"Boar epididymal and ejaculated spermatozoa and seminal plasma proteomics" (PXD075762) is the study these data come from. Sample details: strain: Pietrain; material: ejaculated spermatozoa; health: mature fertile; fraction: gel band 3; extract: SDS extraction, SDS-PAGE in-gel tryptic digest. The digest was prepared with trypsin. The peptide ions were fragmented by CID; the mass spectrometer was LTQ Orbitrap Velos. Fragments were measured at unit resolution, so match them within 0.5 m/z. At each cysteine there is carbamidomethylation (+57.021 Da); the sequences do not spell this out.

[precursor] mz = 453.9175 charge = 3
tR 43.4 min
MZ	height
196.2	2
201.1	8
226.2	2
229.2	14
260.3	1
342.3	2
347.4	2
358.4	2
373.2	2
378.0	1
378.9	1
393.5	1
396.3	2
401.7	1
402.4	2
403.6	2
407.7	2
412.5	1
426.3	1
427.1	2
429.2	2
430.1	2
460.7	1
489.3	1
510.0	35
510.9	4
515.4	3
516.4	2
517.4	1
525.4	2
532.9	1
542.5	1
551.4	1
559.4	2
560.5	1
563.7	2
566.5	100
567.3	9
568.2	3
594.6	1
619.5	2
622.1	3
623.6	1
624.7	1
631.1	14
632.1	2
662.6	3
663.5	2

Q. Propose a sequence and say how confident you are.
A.
#1 VEIFGVRPDTAR: 99%

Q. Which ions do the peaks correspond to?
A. {"510.0": "y9²⁺", "566.5": "y10²⁺", "631.1": "y11²⁺", "229.2": "b2", "201.1": "a2"}

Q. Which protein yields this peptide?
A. 1-phosphatidylinositol 4,5-bisphosphate phosphodiesterase delta-4 (PLCD4, Q8SPR7), residues 667 to 678 (shared; other genes: 2).

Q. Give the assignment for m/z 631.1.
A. The ion at m/z 631.1 is y11²⁺, corresponding to the last 11 residues (EIFGVRPDTAR), charge 2+.